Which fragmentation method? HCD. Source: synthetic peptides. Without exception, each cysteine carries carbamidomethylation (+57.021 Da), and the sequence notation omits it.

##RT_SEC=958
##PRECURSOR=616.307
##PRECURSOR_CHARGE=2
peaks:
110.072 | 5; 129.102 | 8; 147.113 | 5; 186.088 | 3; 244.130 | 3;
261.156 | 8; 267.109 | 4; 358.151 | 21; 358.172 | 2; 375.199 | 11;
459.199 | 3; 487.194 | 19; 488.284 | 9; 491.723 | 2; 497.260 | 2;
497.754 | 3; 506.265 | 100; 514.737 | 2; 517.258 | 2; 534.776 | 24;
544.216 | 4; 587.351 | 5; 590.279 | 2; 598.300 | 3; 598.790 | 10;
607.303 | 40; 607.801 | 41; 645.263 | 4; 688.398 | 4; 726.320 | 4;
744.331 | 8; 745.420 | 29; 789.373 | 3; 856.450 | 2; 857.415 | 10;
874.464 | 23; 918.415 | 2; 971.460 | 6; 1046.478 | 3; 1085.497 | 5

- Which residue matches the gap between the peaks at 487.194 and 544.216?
  The residue mass of glycine (G) is 57.021, which matches the gap of 57.022.

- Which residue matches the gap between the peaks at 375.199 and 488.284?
  It works out to 113.085, which fits leucine or isoleucine (L/I) (residue mass 113.084).

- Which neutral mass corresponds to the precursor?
  1230.599 Da = 2 × (m/z − 1.00728).

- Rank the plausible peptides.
  * YGHEGTVLNNK	0.99

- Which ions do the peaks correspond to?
  y1	147.113
y2	261.156
y3	375.199
y4	488.284
y5	587.351
y6	688.398
y7	745.420
y8	874.464
y9²⁺	506.265
y10²⁺	534.776
b3	358.151
b4	487.194
b5	544.216
b6	645.263
b7	744.331
b8	857.415
b9	971.460
b10	1085.497
y1-H2O	129.102
y2-NH3	244.130
y3-NH3	358.172
y8-H2O	856.450
y9-H2O²⁺	497.260
y9-NH3²⁺	497.754
b7-H2O	726.320
a4	459.199
p-H2O²⁺	607.303
HE internal	267.109
immonium H	110.072
p-H2O²⁺+i	607.801

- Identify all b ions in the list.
  b3, b4, b5, b6, b7, b8, b9 and b10.

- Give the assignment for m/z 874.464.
  Peak at m/z 874.464, assigned y8: the last 8 residues (EGTVLNNK), charge 1+.

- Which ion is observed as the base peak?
  Ion y9²⁺ is the peak at m/z 506.265: the last 9 residues (HEGTVLNNK), charge 2+.